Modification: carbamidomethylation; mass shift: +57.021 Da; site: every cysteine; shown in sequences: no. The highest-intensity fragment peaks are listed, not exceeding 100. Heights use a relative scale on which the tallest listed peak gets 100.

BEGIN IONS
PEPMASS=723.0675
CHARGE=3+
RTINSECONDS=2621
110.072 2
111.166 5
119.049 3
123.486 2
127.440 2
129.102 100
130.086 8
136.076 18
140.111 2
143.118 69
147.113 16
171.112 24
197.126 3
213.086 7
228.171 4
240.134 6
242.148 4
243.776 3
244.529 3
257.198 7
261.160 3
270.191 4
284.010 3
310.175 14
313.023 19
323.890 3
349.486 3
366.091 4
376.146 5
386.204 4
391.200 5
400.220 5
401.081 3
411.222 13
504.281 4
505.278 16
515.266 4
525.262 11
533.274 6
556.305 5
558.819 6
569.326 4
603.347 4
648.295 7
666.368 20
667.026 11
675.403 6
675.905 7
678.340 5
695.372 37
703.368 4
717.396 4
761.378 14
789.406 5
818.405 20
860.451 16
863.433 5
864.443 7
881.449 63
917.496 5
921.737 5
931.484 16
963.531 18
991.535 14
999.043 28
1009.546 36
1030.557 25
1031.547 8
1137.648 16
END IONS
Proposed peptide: GIAGEKFDIVKKWGINTYK
Confidence in the match: high
Mods: none | Formula: C102H159N25O27 | Precursor error: -1.4 ppm | Share of listed intensity explained: 78% | Bonds covered: 14 of 18 | Protein: Arfaptin-2 (ARFIP2, P53365) | Location: 87-105 | Protein's organism: Homo sapiens | Order not fixed by the main ion series: G1-I2, G4-K6, G14-I15
Annotated peaks: 129.102 is y(1)-H2O | 130.086 is y(1)-NH3 | 136.076 is Imm-Y | 143.118 is a(2) | 147.113 is y(1) | 171.112 is b(2) | 228.171 is VK internal | 242.148 is b(3) | 257.198 is KK internal | 310.175 is y(2) | 386.204 is AGEK internal | 391.200 is KFD internal | 411.222 is y(3) | 504.281 is KFDI internal | 505.278 is y(8)++ | 525.262 is y(4) | 556.305 is b(6) | 569.326 is y(9)++ | 666.368 is y(17)+++ | 675.403 is y(11)++ | 675.905 is y(11)++ isotope | 678.340 is y(6)-NH3 | 695.372 is y(6) | 703.368 is b(7) | 717.396 is p-NH3+++ | 818.405 is b(8) | 863.433 is y(7)-H2O | 881.449 is y(7) | 931.484 is b(9) | 963.531 is y(16)++ | 991.535 is y(8)-H2O | 999.043 is y(17)++ | 1009.546 is y(8) | 1030.557 is b(10) | 1137.648 is y(9)

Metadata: Derived from Homo sapiens. Digestion protease: trypsin. Fragmentation method: HCD.